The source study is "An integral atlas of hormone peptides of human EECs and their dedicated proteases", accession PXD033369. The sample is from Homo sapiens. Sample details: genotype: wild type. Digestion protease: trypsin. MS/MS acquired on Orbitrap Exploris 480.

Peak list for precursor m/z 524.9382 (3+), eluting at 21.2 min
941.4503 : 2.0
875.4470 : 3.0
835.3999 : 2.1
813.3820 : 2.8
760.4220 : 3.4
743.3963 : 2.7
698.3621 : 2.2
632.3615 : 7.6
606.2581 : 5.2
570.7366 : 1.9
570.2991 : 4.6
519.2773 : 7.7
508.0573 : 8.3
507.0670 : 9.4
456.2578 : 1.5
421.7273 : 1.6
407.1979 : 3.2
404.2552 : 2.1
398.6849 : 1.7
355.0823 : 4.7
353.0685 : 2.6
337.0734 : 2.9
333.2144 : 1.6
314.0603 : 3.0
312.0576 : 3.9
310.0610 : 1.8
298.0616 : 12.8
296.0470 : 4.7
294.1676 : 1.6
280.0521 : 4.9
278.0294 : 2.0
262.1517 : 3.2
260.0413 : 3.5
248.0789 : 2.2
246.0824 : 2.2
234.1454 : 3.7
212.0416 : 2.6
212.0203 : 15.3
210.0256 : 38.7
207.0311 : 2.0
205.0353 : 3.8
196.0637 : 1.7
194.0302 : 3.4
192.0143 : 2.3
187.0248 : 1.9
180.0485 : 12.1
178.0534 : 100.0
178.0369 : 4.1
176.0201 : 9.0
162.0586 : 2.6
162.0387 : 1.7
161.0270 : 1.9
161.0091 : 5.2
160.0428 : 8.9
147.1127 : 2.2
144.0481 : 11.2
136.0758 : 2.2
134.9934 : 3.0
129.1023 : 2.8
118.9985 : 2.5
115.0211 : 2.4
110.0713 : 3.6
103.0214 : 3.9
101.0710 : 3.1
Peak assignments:
147.1127	y1 +K
234.1454	y2 +S
333.2144	y3 +V
404.2552	y4 +A
519.2773	y5 +D
632.3615	y6 +L
760.4220	y7 +Q
875.4470	y8 +D
456.2578	b4
570.2991	b5 +N
698.3621	b6 +Q
813.3820	b7 +D
407.1979	b7 2+
941.4503	b8 +Q
129.1023	y1-H2O
743.3963	y7-NH3
398.6849	b7-NH3 2+
101.0710	imm. Q
Likeliest peptide: GERLNQDQLDAVSK
Match confidence: fairly confident
Alternatives: none
Elemental formula: C64H109N21O25 | Error: +1.5 ppm | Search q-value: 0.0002 | Species: Homo sapiens | Measured neutral mass: 1571.793 Da